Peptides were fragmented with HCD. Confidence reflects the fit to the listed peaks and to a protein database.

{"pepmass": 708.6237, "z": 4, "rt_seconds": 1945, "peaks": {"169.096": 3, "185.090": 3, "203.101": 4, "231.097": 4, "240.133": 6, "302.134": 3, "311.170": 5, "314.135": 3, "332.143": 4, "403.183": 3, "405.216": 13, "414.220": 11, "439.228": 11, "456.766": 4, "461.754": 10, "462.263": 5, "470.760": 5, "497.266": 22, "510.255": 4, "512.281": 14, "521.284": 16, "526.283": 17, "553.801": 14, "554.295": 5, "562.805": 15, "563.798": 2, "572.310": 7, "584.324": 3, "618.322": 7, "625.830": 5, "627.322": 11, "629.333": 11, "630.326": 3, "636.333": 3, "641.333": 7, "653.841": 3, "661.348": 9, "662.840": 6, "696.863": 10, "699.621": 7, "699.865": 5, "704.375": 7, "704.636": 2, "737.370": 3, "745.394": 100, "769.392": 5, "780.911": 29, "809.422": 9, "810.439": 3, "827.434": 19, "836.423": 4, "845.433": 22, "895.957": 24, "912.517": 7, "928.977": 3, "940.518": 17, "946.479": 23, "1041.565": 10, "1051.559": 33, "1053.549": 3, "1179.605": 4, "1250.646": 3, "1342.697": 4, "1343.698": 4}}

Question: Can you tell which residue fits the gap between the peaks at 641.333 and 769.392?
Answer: The match is glutamine (Q): gap 128.059, residue mass 128.059.

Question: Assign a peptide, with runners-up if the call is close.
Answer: TGRGSLGPTLTTEAPAAAQPGKQGPPGTGR
Conf.: 99%
Lower-ranked matches: none in contention

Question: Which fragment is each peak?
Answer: 169.096: internal AP, 185.090: internal TT-H2O, 203.101: internal TT, 231.097: internal TE, 240.133: internal APA, 302.134: internal TEA, 311.170: internal APAA, 314.135: internal TTE-H2O, 332.143: internal TTE, 403.183: internal TTEA, 405.216: b9-H2O++, 414.220: b9++, 439.228: internal PAAAQ, 461.754: b10-H2O++, 470.760: b10++, 497.266: y16+++, 512.281: b11-H2O++, 521.284: b11++, 526.283: y11++, 562.805: b12-H2O++, 572.310: b6, 625.830: y13++, 627.322: b13-H2O++, 629.333: b7, 636.333: b13++, 641.333: y7, 661.348: y14++, 662.840: b14-H2O++, 696.863: y15++, 745.394: y16++, 769.392: y8, 780.911: y17++, 809.422: b9-H2O, 827.434: b9, 836.423: y18-H2O++, 845.433: y18++, 895.957: y19++, 912.517: a10, 940.518: b10, 946.479: y20++, 1041.565: b11, 1051.559: y11, 1053.549: y22++, 1250.646: y13, 1342.697: b14, 1343.698: b14 isotope

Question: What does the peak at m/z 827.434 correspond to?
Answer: m/z 827.434 corresponds to b9, i.e. the first 9 residues (TGRGSLGPT), charge 1+.

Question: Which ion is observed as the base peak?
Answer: Ion y16++ is the peak at m/z 745.394: the last 16 residues (PAAAQPGKQGPPGTGR), charge 2+.

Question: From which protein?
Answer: Myosin light chain kinase 3 (MYLK3, Q32MK0), residues 351 to 380.

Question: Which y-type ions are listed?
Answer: y7, y8, y11, y13, y14, y15, y16, y17, y18, y19, y20 and y22.